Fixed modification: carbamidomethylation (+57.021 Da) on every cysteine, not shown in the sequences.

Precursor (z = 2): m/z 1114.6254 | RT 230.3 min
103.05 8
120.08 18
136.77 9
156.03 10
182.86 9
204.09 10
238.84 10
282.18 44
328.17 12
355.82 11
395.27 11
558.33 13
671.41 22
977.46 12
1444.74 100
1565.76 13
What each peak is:
mz,ion
1444.74,y13
282.18,b3
395.27,b4
671.41,b6
558.33,internal PALLY
120.08,Imm-F
Best match: IPALLYLPGQQSLLAFAEQR (60%)
Neutral mass: 2227.236 Da

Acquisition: Species sampled: Homo sapiens. Digestion of the proteins employed trypsin. Instrument used: Q Exactive Plus. Fragmentation used: HCD.